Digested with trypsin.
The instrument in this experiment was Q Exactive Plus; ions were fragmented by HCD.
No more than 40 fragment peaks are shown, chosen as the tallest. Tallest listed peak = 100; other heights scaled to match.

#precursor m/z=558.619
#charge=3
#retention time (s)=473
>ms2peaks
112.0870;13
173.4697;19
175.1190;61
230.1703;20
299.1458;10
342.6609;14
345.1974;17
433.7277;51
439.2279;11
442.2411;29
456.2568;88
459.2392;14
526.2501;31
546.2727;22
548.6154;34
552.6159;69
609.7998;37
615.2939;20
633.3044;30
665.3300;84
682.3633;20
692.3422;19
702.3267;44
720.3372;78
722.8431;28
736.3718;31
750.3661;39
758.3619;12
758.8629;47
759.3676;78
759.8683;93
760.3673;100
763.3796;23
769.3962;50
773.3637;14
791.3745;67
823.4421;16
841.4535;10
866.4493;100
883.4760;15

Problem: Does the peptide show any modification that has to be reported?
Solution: Yes. Reportable: a TMT 6/10/11-plex tag on the N-terminus.

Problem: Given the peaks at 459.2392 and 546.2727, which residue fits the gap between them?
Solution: A difference of 87.0335 is observed; it matches serine (S), residue mass 87.0320.

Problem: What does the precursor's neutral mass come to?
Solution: M = (m/z − 1.00728) × 3 = 1672.835 Da.

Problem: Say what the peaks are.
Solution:
112.0870 → immonium R-17
175.1190 → y1
230.1703 → cleaved tag
345.1974 → b1
433.7277 → y8-17^2
439.2279 → y4-17
442.2411 → y8^2
456.2568 → y4
459.2392 → b3
546.2727 → b4
552.6159 → p-18^3
609.7998 → b11^2
615.2939 → b5-18
633.3044 → b5
665.3300 → y14^2
682.3633 → y6-17
692.3422 → a6
702.3267 → b6-18
720.3372 → b6
750.3661 → b14^2
763.3796 → a7
769.3962 → y7-17
773.3637 → b7-18
791.3745 → b7
866.4493 → y8-17
883.4760 → y8

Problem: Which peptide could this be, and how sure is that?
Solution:
1. [TMT6plex]-DGGSSSAPSSRPPSR (prob. 0.99)

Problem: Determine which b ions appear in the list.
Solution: b1, b3, b4, b5, b6, b7, b11 and b14.